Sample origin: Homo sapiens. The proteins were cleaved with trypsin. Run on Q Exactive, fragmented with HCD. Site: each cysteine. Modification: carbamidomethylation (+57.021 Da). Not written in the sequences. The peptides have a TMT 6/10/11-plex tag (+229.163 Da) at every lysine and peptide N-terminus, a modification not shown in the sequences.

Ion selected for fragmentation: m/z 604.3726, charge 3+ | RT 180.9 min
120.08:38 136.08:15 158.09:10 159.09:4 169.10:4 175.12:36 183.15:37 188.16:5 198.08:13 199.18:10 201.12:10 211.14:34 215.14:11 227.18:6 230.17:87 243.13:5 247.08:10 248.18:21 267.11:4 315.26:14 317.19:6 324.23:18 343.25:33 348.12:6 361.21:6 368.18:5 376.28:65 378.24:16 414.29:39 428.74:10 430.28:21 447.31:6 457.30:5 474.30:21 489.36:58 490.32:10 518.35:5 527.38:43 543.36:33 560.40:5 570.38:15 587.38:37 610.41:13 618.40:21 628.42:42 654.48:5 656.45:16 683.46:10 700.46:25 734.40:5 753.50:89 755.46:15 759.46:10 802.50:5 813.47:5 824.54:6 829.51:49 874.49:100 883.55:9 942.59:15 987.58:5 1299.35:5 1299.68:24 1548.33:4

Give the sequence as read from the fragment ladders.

Precursor neutral mass is 1810.096 Da (m/z 604.3726, charge state 3+).

y series (read from the C-terminus; start 19.018, water plus a proton):
y1 175.12: +156.10 = R
y3 317.19: +142.07 = perhaps A + A
y4 430.28: +113.09 = L/I
y5 543.36: +113.08 = L/I
y6 656.45: +113.09 = L/I
y7 753.50: +97.05 = P
y8 824.54: +71.04 = A
From the last y ion to the intact peptide (MH+): 986.56 = an unresolved gap

b ions, from the N-terminus, starting at a proton (1.007):
b1 343.25: +342.24 = L/I with the terminal +229.16
b2 414.29: +71.04 = A
b3 527.38: +113.09 = L/I
b4 628.42: +101.04 = T
b5 759.46: +131.04 = M
b6 874.49: +115.03 = D
b7 987.58: +113.09 = L/I

These singly charged ions give only part of the sequence: LALTMDLAPLLL(142.07 Da)R. Leu and Ile weigh the same, so both are written L.

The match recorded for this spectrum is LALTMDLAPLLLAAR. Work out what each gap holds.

Gap 142.07 -> AA (142.074)
Peptide mass: 1810.095 Da (calculated).

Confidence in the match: 99%
Assigned peaks: {"158.09": "y1-NH3", "175.12": "y1", "230.17": "tag ion", "315.26": "a1", "317.19": "y3", "324.23": "PLL internal", "343.25": "b1", "348.12": "TMD internal", "414.29": "b2", "430.28": "y4", "527.38": "b3", "543.36": "y5", "610.41": "b4-H2O", "628.42": "b4", "656.45": "y6", "753.50": "y7", "759.46": "b5", "824.54": "y8", "874.49": "b6", "987.58": "b7"}